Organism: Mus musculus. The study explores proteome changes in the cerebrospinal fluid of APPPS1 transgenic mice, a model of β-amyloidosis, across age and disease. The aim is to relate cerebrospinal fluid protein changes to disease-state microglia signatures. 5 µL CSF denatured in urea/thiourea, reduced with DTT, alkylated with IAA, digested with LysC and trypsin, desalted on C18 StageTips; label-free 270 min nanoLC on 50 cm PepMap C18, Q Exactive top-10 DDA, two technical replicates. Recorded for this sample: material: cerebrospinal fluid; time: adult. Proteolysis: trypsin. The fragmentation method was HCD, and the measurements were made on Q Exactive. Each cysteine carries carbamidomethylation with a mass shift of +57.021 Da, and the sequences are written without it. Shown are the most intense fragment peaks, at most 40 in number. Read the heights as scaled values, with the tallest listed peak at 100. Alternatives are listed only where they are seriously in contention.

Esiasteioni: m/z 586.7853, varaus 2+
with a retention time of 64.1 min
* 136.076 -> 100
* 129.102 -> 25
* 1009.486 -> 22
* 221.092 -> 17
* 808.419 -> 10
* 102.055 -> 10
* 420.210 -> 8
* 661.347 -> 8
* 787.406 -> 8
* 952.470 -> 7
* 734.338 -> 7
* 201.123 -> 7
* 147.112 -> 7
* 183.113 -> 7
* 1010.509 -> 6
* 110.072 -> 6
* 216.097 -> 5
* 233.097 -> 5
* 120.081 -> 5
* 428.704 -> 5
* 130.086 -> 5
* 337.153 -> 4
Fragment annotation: Imm-E 102.055 | Imm-F 120.081 | y(1)-H2O 129.102 | y(1)-NH3 130.086 | Imm-Y 136.076 | y(1) 147.112 | b(2) 221.092 | y(4) 420.210 | y(6) 661.347 | y(7) 808.419 | y(9) 952.470 | y(10) 1009.486
Proposed peptide: YGGSFLQGSEK
Est. probability: 99%
Mods: none
Calculated monoisotopic mass: 1171.5510 Da
Precursor error: +4.3 ppm
Backbone bonds with an ion: 6 of 10
From protein: Complement component C6 (C6, E9Q6D8)
Protein's organism: Mus musculus
Observed mass: 1171.556 Da
Residues whose order the peaks leave open: G3-S4, L6-Q7, G8-E10